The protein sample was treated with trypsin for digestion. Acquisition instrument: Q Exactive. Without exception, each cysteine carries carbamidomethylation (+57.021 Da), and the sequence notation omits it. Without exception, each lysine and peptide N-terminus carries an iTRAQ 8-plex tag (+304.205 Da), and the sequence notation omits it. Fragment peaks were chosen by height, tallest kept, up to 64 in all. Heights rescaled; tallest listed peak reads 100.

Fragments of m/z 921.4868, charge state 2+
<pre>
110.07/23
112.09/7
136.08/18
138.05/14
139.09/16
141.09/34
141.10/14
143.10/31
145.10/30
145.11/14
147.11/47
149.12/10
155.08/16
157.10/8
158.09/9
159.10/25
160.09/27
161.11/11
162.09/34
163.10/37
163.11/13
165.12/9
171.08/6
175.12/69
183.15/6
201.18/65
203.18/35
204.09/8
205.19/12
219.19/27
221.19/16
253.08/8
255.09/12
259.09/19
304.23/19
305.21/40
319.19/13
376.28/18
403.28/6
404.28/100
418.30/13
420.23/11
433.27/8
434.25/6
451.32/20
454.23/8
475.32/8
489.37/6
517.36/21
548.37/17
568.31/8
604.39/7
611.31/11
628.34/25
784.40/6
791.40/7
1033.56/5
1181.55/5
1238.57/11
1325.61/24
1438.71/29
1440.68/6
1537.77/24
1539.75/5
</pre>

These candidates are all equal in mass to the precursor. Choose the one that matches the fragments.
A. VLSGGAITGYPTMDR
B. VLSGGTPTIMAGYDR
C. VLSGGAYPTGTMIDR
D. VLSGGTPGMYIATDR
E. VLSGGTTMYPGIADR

Option: E; peptide: VLSGGTTMYPGIADR.

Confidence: very high, 99%
What each peak is: R-NH3 immonium at 112.09, Y immonium at 136.08, y1-NH3 at 158.09, y1 at 175.12, a1 at 376.28, b1 at 404.28, PGIAD internal at 454.23, a2 at 489.37, b2 at 517.36, b3 at 604.39, y6-NH3 at 611.31, y6 at 628.34, y7 at 791.40, b8-H2O at 1033.56, y11 at 1181.55, y12 at 1238.57, y13 at 1325.61, y14 at 1438.71